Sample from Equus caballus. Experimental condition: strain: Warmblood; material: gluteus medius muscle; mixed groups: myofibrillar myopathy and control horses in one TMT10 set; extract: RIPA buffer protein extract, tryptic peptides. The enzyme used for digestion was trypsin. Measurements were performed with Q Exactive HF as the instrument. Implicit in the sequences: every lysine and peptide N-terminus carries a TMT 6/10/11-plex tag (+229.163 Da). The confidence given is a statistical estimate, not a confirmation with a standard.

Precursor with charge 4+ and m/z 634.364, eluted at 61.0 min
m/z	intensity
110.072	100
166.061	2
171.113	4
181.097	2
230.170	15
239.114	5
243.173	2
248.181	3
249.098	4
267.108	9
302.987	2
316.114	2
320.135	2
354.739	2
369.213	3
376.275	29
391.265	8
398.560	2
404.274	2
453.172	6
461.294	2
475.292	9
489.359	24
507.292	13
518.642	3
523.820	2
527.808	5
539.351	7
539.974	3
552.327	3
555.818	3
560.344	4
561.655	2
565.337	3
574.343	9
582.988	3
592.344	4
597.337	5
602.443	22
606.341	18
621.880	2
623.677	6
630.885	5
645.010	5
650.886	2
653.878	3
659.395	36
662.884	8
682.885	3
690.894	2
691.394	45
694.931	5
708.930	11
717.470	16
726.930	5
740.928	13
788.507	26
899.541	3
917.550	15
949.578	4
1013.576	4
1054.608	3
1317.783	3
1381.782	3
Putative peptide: VRAPM[+15.9949]VNPTLGVHEADLLK - secure
Mods: oxidation on M5 | Calculated mass: 2533.4456 Da | Intensity explained: 76% | Bond coverage: 14 of 18 | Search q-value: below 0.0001 | Protein match: NAD(P) transhydrogenase, mitochondrial (NNT, A0A3Q2HMT7) | Species: Equus caballus | Measured neutral mass: 2533.427 Da | Residues the ladder does not order: V1-R2, A3-V6
Fragment ions:
imm(H) 110.072
int LG 171.113
cleaved tag 230.170
int HE-CO 239.114
b2++ 243.173
int HE-H2O 249.098
int HE 267.108
int EAD 316.114
int PTLG 369.213
y1 376.275
int HEAD 453.172
y2 489.359
b7++ 507.292
y7++ 527.808
b3-NH3 539.351
b13+++ 539.974
b8++ 555.818
b14+++ 582.988
b9-H2O++ 597.337
y3 602.443
b9++ 606.341
b16+++ 645.010
b10-H2O++ 653.878
b10++ 662.884
b11-NH3++ 682.885
b11++ 691.394
y4 717.470
b12++ 740.928
y5 788.507
b6 899.541
y6 917.550
b7-CH4SO 949.578
b7 1013.576
y7 1054.608
b11-CH4SO 1317.783
b11 1381.782